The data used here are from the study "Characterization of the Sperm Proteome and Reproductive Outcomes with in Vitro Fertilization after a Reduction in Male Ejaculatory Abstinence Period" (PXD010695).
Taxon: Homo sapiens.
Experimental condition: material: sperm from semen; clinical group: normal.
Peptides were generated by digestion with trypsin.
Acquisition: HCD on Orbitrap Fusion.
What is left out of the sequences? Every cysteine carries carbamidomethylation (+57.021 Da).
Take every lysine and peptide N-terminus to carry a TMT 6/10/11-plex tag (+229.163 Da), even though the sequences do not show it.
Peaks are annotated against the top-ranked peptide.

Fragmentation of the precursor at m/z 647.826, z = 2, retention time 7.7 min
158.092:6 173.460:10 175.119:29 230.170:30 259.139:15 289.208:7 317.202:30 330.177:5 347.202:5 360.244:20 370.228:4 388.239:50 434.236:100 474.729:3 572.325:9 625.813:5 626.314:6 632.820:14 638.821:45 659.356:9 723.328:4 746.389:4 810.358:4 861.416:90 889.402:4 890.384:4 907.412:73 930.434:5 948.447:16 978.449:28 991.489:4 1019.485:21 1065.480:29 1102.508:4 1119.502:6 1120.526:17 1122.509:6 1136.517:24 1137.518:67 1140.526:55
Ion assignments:
ion	m/z
y1 +R	175.119
y3 +AT	347.202
y4 +S	434.236
y7 +SSD	723.328
y8 +S	810.358
y9 +P	907.412
y10 +A	978.449
b1 +S	317.202
b2 +A	388.239
b4 +PS	572.325
b5 +S	659.356
b6 +S	746.389
b7 +D	861.416
b8 +S	948.447
b9 +A	1019.485
b10 +T	1120.526
y1-NH3	158.092
y2-NH3	259.139
y3-NH3	330.177
y9-H2O	889.402
y9-NH3	890.384
b2-H2O	370.228
b8-H2O	930.434
a1	289.208
a2	360.244
a9	991.489
prec-H2O²⁺	638.821
whole tag	230.170
Candidate peptides:
- SAPSSSDSATR [99%]
Modifications: only the fixed ones
Molecular formula: C48[13C]4H88N15[15N]O22
Monoisotopic mass: 1293.6364 Da
Matched intensity: 74%
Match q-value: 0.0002
Species: Homo sapiens
Measured neutral mass: 1293.637 Da
Order not fixed by the main ion series: none